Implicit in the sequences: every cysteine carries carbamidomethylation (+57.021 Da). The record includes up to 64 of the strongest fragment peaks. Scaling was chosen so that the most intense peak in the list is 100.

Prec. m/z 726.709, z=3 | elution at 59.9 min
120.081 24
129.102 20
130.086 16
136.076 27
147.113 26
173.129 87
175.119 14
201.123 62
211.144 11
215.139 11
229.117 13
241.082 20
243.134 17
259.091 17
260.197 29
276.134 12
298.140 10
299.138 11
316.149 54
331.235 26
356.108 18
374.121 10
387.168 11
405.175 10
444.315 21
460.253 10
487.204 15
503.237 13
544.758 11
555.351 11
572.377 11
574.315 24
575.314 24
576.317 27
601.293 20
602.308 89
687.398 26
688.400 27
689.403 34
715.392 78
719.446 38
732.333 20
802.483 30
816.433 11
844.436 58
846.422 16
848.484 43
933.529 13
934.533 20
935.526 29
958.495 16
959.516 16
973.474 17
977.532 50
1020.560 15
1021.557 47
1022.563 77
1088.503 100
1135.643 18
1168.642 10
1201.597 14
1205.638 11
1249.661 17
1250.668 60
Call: RQMSVIEEDLEEFQLALK, probability 99%
Modified residues: none
Molecular formula: C95H156N24O32S
Cleavages seen: 14 of 17
From protein: N-terminal EF-hand calcium-binding protein 1 (NECAB1, Q8N987)
Protein positions: 256-273
Organism: Homo sapiens
Residues the ladder does not order: R1-S4
Peak assignments: 1088.503 b9; 602.308 b5; 715.392 b6; 201.123 internal-DL-28; 844.436 b7; 977.532 y8; 848.484 y7; 719.446 y6; 260.197 y2; 687.398 a6; 331.235 y3; 147.113 y1; 574.315 a5; 120.081 immonium F; 444.315 y4; 241.082 internal-EE-18; 601.293 b10^2+; 129.102 y1-18; 356.108 internal-EED-18; 243.134 internal-IE; 259.091 internal-EE; 973.474 b8; 959.516 y8-18; 130.086 y1-17; 487.204 internal-IEED; 1201.597 b10; 229.117 internal-DL; 503.237 b4; 276.134 internal-FQ; 572.377 y5; 555.351 y5-17; 1205.638 y10; 215.139 internal-IE-28; 387.168 internal-EFQ-18; 544.758 b9^2+; 405.175 internal-EFQ; 374.121 internal-EED; 460.253 internal-FQLA

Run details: The sample was taken from Homo sapiens. Fragmentation | HCD.